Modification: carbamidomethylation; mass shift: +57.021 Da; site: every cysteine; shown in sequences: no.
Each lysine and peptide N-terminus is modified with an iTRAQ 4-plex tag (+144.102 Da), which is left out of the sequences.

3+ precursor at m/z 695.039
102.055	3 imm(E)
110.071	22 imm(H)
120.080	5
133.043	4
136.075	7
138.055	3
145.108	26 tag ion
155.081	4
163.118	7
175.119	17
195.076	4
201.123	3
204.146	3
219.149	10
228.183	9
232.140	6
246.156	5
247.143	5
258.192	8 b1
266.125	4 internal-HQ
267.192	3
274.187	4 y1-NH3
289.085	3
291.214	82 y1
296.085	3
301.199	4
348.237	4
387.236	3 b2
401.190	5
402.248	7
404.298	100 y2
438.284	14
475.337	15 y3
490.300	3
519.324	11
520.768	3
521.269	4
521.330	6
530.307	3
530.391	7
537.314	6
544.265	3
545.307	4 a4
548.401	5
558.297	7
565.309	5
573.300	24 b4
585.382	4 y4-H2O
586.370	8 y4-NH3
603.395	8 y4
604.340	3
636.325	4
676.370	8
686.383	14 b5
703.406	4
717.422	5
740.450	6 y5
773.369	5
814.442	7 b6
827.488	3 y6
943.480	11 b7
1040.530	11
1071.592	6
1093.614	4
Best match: LEGELQEANQSHQALK
Match probability: 0.99
Runners-up: none
Modified residues: only the fixed ones | Molecular formula: C83[13C]6H147N25[15N]2O30 | Intensity explained: 59% | Cleavages seen: 12 of 15 | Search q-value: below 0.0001 | Species: Mus musculus | Observed mass: 2082.095 Da

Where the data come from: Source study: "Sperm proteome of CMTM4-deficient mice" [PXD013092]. Biological source: Mus musculus. The sample: material: sperm; itraq mix: Cmtm4 knockout and wild type. Protein cleavage by trypsin. Which instrument? Q Exactive.